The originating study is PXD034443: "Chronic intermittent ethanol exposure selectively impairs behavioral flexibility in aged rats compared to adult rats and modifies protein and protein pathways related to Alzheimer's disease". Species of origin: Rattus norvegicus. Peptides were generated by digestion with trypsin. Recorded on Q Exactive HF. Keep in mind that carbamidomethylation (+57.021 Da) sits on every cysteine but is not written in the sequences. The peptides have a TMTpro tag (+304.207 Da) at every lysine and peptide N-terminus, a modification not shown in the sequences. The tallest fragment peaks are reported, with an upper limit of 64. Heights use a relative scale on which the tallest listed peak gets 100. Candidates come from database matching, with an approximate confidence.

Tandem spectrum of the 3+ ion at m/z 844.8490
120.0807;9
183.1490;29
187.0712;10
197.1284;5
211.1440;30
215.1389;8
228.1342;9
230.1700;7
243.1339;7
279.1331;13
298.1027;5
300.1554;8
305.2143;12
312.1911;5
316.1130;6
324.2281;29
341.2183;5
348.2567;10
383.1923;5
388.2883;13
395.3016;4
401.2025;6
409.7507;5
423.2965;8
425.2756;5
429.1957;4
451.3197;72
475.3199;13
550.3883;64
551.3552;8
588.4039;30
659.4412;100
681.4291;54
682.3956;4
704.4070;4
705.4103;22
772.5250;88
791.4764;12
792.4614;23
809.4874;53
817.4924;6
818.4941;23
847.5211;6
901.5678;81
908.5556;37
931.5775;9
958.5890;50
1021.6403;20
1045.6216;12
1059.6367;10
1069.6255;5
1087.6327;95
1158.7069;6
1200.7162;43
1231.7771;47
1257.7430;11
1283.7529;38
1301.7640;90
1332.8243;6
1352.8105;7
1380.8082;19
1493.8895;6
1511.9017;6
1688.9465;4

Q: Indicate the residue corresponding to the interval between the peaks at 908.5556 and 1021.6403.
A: The observed gap, 113.0847, agrees with the residue mass of leucine or isoleucine (L/I), 113.0841.

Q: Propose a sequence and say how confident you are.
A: GLLALEGELTPILVQMVK
ID confidence: 99%

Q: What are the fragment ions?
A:
659.44  b4
1087.63  b8
1301.76  b10
772.53  b5
901.57  b6
451.32  y1
550.39  y2
681.43  y3
809.49  y4
958.59  b7
1231.78  y8
1200.72  b9
1283.75  b10-H2O
908.56  y5
588.40  b3
211.14  internal PI
324.23  internal PIL
183.15  internal PI-CO
792.46  y4-NH3
1021.64  y6
1380.81  b11-H2O
475.32  b2
305.21  intact tag
791.48  y4-H2O
1059.64  a8
187.07  internal EG
228.13  internal VQ
215.14  internal LT
551.36  internal PILVQ
423.30  internal PILV
300.16  internal LEG
243.13  internal LE
401.20  internal GELT
1511.90  b12
1493.89  b12-H2O
316.11  internal EGE
1332.82  y9
1069.63  b8-H2O
312.19  internal LTP
298.10  internal EGE-H2O
341.22  y3(2+)
425.28  internal LTPI
197.13  internal LT-H2O
682.40  internal PILVQM
429.20  internal LEGE

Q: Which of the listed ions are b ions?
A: b2, b3, b4, b5, b6, b7, b8, b9, b10 and b12.

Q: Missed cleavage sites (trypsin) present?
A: It has none.

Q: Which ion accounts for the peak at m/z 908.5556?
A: m/z 908.5556 represents y5, namely the last 5 residues (VQMVK), charge 1+.